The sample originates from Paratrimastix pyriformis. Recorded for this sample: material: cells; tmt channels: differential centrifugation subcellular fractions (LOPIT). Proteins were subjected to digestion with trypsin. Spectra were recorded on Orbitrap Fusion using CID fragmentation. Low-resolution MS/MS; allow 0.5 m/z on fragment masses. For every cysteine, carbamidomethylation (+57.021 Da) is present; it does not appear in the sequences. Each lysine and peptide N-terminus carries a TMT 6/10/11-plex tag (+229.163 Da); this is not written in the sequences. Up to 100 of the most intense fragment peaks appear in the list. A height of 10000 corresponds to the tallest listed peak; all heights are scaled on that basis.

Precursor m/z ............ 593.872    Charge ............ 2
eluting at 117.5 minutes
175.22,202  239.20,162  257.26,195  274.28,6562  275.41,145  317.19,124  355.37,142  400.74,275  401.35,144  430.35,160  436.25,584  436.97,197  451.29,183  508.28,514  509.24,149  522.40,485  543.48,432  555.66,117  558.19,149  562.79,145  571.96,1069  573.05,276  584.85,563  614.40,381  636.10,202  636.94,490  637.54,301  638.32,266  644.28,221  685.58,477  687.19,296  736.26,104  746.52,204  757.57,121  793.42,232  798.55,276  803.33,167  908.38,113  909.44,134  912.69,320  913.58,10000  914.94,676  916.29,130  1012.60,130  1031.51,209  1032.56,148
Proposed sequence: SLLAALDVR - 99%
Mods: only the fixed ones
Molecular formula: C50[13C]4H96N13[15N]O15
Monoisotopic mass: 1185.7284 Da
Explained intensity: 67%
Backbone bonds with an ion: 6 of 8
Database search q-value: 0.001
Taxon: Paratrimastix pyriformis
Neutral mass: 1185.729 Da
Order not shown by the fragments: S1-L3
Annotated peaks: 175.22: y1 | 274.28: y2 | 543.48: b3 | 584.85: prec-H2O^2 | 614.40: b4 | 644.28: y6 | 685.58: b5 | 798.55: b6 | 913.58: b7